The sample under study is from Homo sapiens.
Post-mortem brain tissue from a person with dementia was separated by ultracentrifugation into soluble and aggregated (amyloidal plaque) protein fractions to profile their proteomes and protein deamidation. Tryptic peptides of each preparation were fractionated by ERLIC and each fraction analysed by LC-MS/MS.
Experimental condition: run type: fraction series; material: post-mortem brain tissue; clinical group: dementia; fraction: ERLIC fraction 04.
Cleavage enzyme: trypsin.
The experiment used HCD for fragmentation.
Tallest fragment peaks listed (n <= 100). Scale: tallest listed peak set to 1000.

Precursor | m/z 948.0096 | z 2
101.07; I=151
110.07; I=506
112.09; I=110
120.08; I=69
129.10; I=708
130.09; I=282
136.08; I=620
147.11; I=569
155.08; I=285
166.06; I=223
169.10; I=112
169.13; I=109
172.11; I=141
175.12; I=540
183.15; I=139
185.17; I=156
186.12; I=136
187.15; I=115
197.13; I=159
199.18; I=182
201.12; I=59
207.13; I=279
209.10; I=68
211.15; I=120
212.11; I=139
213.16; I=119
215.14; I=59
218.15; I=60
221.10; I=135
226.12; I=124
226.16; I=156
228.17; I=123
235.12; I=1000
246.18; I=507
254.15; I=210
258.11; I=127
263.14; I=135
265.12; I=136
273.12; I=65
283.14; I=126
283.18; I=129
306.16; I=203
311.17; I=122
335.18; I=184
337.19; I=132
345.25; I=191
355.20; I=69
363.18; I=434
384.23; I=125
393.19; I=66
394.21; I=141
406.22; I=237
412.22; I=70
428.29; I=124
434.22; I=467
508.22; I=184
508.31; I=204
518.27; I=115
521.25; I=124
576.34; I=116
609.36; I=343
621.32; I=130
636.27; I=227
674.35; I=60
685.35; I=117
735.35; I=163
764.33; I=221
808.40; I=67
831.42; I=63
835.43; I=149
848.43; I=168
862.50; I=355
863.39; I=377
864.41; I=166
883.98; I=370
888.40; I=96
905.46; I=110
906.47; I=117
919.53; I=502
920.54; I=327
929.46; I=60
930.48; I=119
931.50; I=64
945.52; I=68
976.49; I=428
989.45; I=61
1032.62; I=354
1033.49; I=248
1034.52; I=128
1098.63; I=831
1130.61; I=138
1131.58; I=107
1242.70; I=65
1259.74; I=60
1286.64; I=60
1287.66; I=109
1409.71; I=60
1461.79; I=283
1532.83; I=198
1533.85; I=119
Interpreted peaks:
147.11	y(1) +K
246.18	y(2) +V
345.25	y(3) +V
508.31	y(4) +Y
609.36	y(5) +T
862.50	y(8) +PGV
919.53	y(9) +G
1032.62	y(10) +L
1259.74	y(12) +QV
1461.79	y(14) +SD
1532.83	y(15) +A
883.98	y(17)^2 +PH
226.12	b(3) +GAP
363.18	b(4) +H
434.22	b(5) +A
521.25	b(6) +S
636.27	b(7) +D
764.33	b(8) +Q
863.39	b(9) +V
976.49	b(10) +L
1286.64	b(14)
129.10	y(1)-H2O
130.09	y(1)-NH3
228.17	y(2)-H2O
1242.70	y(12)-NH3
685.35	b(15)-H2O^2
101.07	a(2)
335.18	a(4)
406.22	a(5)
155.08	int(GP)
169.10	int(AP)
185.17	int(VL-CO)
201.12	int(VT)
207.13	int(PH-CO)
209.10	int(HA)
212.11	int(GPG)
213.16	int(VL)
235.12	int(PH)
254.15	int(PGV)
263.14	int(YV)
265.12	int(TY)
306.16	int(APH)
311.17	int(GPGV)
393.19	int(PHAS)
518.27	int(PGVTY)
110.07	imm. H
136.08	imm. Y
First choice: GAPHASDQVLGPGVTYVVK (prob. 0.99)
Molecular formula: C85H135N23O26
Theoretical neutral mass: 1893.9949 Da
Error: +5.2 ppm
Bonds covered: 15 of 18
Protein: SHC-transforming protein 3 (SHC3, Q92529)
Measured neutral mass: 1894.005 Da